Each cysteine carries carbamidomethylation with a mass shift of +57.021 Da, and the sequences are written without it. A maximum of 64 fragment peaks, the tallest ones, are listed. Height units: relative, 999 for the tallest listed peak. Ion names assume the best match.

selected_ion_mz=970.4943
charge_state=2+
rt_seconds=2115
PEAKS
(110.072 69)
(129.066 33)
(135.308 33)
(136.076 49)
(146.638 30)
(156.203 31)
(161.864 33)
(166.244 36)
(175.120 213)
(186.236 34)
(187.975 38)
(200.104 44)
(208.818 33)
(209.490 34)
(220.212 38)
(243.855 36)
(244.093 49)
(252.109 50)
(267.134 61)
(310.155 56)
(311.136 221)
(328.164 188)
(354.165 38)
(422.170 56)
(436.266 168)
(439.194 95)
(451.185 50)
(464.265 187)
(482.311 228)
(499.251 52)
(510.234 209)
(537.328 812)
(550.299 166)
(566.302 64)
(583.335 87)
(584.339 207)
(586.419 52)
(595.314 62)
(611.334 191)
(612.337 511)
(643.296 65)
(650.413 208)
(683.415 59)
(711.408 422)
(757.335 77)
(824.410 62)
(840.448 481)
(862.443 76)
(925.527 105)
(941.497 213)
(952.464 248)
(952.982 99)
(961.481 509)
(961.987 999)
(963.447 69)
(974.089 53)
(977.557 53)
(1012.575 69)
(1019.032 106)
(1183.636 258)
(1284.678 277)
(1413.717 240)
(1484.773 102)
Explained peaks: 961.99 is precursor-NH3++, 537.33 is y4, 961.48 is precursor-H2O++, 1284.68 is y11, 1183.64 is y10, 1413.72 is y12, 311.14 is b3-NH3, 175.12 is y1, 510.23 is b5-NH3, 650.41 is y5, 328.16 is b3, 1484.77 is y13, 439.19 is b4-NH3, 862.44 is y15-NH3++, 110.07 is imm(H), 1012.58 is y8, 310.16 is b3-H2O, 200.10 is b2
Best hit: QAQQAETGNSFQLPHKR
Confidence: almost certain, 99%
Molecular formula: C82H130N28O27 | Calculated monoisotopic mass: 1938.9660 Da | Mass error: +4.1 ppm | Explained intensity: 49% | Bond coverage: 10 of 16 | Residues the ladder does not order: Q1-A2, G8-N9, S10-Q12, P14-K16

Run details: Sampled organism(s): Homo sapiens. Fragment ions were generated by HCD.